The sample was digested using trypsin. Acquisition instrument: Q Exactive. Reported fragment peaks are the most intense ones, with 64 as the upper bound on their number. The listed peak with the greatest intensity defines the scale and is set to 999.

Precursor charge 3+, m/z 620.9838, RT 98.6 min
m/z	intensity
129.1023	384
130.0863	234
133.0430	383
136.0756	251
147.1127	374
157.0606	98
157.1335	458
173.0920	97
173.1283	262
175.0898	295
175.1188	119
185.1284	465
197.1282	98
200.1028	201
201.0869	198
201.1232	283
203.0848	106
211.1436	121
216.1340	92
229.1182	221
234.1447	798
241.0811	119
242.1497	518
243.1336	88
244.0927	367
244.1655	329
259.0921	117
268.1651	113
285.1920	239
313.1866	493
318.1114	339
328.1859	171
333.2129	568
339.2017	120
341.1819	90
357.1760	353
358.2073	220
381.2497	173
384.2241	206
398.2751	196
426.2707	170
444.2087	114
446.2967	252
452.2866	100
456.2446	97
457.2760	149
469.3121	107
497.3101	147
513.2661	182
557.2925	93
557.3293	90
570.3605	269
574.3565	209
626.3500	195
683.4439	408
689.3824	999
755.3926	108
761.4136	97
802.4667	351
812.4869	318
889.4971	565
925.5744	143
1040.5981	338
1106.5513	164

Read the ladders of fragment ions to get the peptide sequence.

The precursor at m/z 620.9838 with charge 3+ has a neutral mass of 1859.930 Da.

y ladder (C-terminus first), start = water + proton (19.018):
y1 147.1127: +128.0949 = K
y2 234.1447: +87.0320 = S
y3 333.2129: +99.0682 = V
y4 446.2967: +113.0838 = L/I
y5 574.3565: +128.0598 = Q
y6 689.3824: +115.0259 = D
y7 802.4667: +113.0843 = L/I
y8 889.4971: +87.0304 = S
y10 1106.5513: +217.0542 = a gap (could be C(+57.02) + G, in either order)
Last y ion to MH+: 754.39 = a stretch that the mass alone does not identify

In the b series, reading runs from the N-terminus and begins at a proton (1.007):
b2 185.1284: +184.1211 = a gap (could be A + L/I, in either order)
b3 242.1497: +57.0213 = G
b4 313.1866: +71.0369 = A
b5 426.2707: +113.0841 = L/I
b6 497.3101: +71.0394 = A
b7 626.3500: +129.0399 = E
b8 755.3926: +129.0426 = E

Putting the steps together: [184.1211]GALAEE[217.0542]SLDQLVSK. This is not a full sequence. I and L are not distinguished.

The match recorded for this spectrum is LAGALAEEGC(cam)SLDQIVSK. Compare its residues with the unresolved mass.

184.1211: LA, 184.121 by calculation
217.0542: GC(cam), 217.052 by calculation
Total: 1859.930 Da calculated, 1859.930 Da from the precursor.

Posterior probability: 99%
What each peak is:
* 689.3824 = y6
* 234.1447 = y2
* 333.2129 = y3
* 889.4971 = y8
* 242.1497 = b3
* 313.1866 = b4
* 185.1284 = b2
* 157.1335 = a2
* 129.1023 = y1-H2O
* 133.0430 = immonium C(cam)
* 147.1127 = y1
* 244.0927 = internal DQ
* 357.1760 = internal LDQ
* 802.4667 = y7
* 201.1232 = internal SL
* 173.1283 = internal SL-CO
* 446.2967 = y4
* 285.1920 = a4
* 130.0863 = y1-NH3
* 229.1182 = internal LD
* 574.3565 = y5
* 200.1028 = internal AGA
* 201.0869 = internal AE
* 398.2751 = a5
* 626.3500 = b7
* 426.2707 = b5
* 1106.5513 = y10
* 497.3101 = b6
* 241.0811 = internal EE-H2O
* 259.0921 = internal EE
* 444.2087 = internal SLDQ
* 755.3926 = b8
* 469.3121 = a6
* 173.0920 = internal AE-CO
* 456.2446 = internal DQIV
* 216.1340 = y2-H2O
* 557.3293 = y5-NH3
Looks chimeric with: AMDLEIIVNPK (2+, m/z 621.84): b2 203.0848, y2 244.1655, b3 318.1114, y3 358.2073, y4 457.2760, y5 570.3605, y6 683.4439, y7 812.4869, y8 925.5744, y9 1040.5981